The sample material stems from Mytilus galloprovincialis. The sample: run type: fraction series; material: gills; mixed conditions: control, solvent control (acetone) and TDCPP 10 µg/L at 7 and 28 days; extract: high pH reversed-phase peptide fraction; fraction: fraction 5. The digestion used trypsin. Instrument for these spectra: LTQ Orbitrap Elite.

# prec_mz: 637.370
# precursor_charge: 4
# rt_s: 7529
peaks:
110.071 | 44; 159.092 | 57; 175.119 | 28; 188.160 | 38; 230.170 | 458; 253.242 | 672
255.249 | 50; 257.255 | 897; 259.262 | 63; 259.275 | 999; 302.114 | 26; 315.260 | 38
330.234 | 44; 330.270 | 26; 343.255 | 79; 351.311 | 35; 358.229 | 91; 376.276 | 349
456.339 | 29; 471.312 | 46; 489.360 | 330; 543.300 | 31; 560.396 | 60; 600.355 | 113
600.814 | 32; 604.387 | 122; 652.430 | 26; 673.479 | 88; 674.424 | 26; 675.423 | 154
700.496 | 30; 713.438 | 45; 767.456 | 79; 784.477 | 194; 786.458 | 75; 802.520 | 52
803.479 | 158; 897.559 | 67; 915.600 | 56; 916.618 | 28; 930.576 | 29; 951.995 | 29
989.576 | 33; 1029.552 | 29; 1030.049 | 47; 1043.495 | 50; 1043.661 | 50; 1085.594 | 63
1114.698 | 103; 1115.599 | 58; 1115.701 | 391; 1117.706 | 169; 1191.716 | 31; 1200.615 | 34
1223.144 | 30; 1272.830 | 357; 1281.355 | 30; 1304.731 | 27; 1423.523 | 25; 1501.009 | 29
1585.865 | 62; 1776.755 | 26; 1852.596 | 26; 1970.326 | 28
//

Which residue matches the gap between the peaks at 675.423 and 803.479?
The distance between the peaks is 128.056, which fits the residue mass of glutamine (Q), 128.059.

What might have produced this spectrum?
1. (+229.16)-LIGRDWDDK(+229.16)SVQADIK(+229.16) (prob. 99%)

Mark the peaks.
mz,ion
159.092,Imm-W
230.170,tag ion
315.260,a1
343.255,b1
376.276,y1
456.339,b2
489.360,y2
543.300,b7++
600.814,b8++
604.387,y3
652.430,b4-NH3
675.423,y4
767.456,b5-NH3
786.458,y5-NH3
803.479,y5
989.576,y7
1029.552,b14++
1030.049,b14++ isotope
1085.594,b7
1200.615,b8